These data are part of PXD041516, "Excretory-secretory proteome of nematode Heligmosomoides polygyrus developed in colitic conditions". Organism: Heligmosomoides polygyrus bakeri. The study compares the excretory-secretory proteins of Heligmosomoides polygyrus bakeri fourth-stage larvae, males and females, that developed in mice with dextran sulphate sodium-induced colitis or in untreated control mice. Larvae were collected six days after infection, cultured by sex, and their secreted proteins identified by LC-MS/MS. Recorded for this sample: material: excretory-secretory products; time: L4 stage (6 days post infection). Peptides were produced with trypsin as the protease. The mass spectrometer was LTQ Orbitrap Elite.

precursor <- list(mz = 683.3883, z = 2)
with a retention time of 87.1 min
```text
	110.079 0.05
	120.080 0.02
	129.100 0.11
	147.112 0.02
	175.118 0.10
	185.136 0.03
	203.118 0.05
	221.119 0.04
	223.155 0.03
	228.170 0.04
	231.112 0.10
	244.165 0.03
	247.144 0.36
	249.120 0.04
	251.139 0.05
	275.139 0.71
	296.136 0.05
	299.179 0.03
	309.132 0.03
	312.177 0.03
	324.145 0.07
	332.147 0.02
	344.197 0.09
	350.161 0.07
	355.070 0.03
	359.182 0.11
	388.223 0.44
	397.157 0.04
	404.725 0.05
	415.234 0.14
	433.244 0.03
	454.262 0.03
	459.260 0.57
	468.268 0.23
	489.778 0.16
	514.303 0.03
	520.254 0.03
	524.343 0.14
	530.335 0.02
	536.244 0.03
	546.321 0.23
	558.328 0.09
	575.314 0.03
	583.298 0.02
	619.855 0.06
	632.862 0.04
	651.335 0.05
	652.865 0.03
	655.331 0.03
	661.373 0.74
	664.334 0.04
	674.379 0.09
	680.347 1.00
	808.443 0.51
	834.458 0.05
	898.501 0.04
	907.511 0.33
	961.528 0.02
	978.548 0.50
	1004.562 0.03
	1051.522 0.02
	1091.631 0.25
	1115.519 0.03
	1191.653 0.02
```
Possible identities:
- (+26.02)-TFIAVKPDGVHR: 0.85
Mods: an acetaldehyde adduct on the N-terminus; Calculated mass: 1364.7565 Da; Precursor mass error: +4.1 ppm; Share of listed intensity explained: 70%; Bonds covered: 10 of 11; Taxon: Heligmosomoides polygyrus; Precursor neutral mass: 1364.762 Da; Order taken from the database: G9-V10
Matched peaks:
```text
	110.079 0.05 = ?
	120.080 0.02 = immonium F
	129.100 0.11 = ?
	147.112 0.02 = ?
	175.118 0.10 = y1
	185.136 0.03 = ?
	203.118 0.05 = ?
	221.119 0.04 = ?
	223.155 0.03 = ?
	228.170 0.04 = VK internal
	231.112 0.10 = ?
	244.165 0.03 = ?
	247.144 0.36 = a2
	249.120 0.04 = ?
	251.139 0.05 = ?
	275.139 0.71 = b2
	296.136 0.05 = ?
	299.179 0.03 = ?
	309.132 0.03 = ?
	312.177 0.03 = y2
	324.145 0.07 = ?
	332.147 0.02 = ?
	344.197 0.09 = ?
	350.161 0.07 = ?
	355.070 0.03 = ?
	359.182 0.11 = ?
	388.223 0.44 = b3
	397.157 0.04 = ?
	404.725 0.05 = y7++
	415.234 0.14 = ?
	433.244 0.03 = ?
	454.262 0.03 = y8++
	459.260 0.57 = b4
	468.268 0.23 = y4
	489.778 0.16 = y9++
	514.303 0.03 = ?
	520.254 0.03 = ?
	524.343 0.14 = ?
	530.335 0.02 = a5
	536.244 0.03 = ?
	546.321 0.23 = y10++
	558.328 0.09 = b5
	575.314 0.03 = ?
	583.298 0.02 = y5
	619.855 0.06 = y11++
	632.862 0.04 = ?
	651.335 0.05 = ?
	652.865 0.03 = ?
	655.331 0.03 = ?
	661.373 0.74 = ?
	664.334 0.04 = ?
	674.379 0.09 = precursor-H2O++
	680.347 1.00 = y6
	808.443 0.51 = y7
	834.458 0.05 = ?
	898.501 0.04 = b8
	907.511 0.33 = y8
	961.528 0.02 = y9-NH3
	978.548 0.50 = y9
	1004.562 0.03 = ?
	1051.522 0.02 = ?
	1091.631 0.25 = y10
	1115.519 0.03 = ?
	1191.653 0.02 = b11
```